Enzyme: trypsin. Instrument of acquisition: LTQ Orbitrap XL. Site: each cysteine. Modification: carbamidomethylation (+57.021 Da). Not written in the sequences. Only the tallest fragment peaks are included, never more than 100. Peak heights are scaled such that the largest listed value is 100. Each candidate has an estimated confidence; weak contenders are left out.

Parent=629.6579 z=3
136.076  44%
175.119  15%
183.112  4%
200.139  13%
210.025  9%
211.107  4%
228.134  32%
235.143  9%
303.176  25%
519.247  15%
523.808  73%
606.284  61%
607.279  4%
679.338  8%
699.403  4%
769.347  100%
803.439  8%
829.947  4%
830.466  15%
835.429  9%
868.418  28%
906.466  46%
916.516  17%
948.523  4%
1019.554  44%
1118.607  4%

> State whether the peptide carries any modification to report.
No modifications to list.

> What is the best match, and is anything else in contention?
- KASSFSALGGLVYSTDAGR: very high

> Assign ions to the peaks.
y1+ +R (175.119), y3+ +AG (303.176), y5+ +TD (519.247), y6+ +S (606.284), y7+ +Y (769.347), y8+ +V (868.418), b2+ +KA (200.139), b7+ (679.338), b10+ +LGG (906.466), b11+ +L (1019.554), b12+ +V (1118.607), b2-NH3+ (183.112), internal LGG (228.134), imm. Y (136.076)

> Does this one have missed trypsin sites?
1; cleavage was missed after K1.

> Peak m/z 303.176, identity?
m/z 303.176 is labelled y3+, which refers to the last 3 residues (AGR), charge 1+.

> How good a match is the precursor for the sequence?
Theory gives m/z 629.6584; the error is then -0.8 ppm.